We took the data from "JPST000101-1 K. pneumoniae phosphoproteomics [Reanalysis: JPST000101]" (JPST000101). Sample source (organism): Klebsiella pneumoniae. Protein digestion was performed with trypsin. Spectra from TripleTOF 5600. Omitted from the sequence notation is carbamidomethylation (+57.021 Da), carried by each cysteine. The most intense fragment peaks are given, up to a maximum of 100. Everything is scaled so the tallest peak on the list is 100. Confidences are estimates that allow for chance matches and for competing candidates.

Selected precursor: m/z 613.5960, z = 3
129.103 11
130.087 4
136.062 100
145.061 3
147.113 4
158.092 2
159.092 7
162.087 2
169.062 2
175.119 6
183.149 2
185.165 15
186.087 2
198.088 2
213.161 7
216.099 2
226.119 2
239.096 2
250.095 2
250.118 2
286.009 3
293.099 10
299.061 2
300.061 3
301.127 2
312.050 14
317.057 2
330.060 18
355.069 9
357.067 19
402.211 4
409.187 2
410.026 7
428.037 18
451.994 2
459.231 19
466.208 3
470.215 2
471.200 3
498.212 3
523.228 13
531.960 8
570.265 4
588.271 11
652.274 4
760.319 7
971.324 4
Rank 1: QSNWLSGQNGDEGGSM[Oxidation]R (very likely)
Modified residues: oxidation on M16; Formula: C72H111N25O30S; Error: +0.7 ppm; Measured neutral mass: 1837.766 Da
Explained peaks:
  175.12 y1+
  409.19 y3+
  466.21 y4+
  523.23 y5+
  652.27 y6+
  216.10 b2+
  158.09 y1-NH3+
  402.21 y4-CH4SO+
  459.23 y5-CH4SO+
  588.27 y6-CH4SO+
  760.32 y8-CH4SO+
  198.09 b2-H2O+
  498.21 b4-H2O+
  159.09 immonium W